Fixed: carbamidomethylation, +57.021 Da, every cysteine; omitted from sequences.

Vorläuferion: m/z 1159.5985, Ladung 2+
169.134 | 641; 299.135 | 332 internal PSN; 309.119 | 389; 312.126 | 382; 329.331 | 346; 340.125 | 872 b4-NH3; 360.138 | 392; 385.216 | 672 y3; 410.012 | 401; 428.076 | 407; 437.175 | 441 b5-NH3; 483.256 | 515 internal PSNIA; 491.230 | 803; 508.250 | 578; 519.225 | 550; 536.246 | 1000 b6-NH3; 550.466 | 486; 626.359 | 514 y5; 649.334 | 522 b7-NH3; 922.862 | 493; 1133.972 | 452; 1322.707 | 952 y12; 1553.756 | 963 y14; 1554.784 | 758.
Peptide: QGNGPVLVCAPSNIAVDQLTEK[+8.0142]
How sure: 0.60
Measured neutral mass: 2317.182 Da

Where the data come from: Material from Homo sapiens was analysed. The study identifies proteins bound to the translation initiation factor eIF4A1 in HEK293 cells. Lysates from unlabelled naive cells and heavy-labelled cells expressing SBP-tagged eIF4A1 were subjected to streptavidin pulldown and pooled for a single SILAC LC-MS/MS analysis. Sample details: strain: HEK293; material: cells; extract: streptavidin pulldown; silac mix: light naive cells vs heavy SBP-tagged eIF4A1-expressing cells. The digesting enzyme was trypsin. The measurements were made on Q Exactive.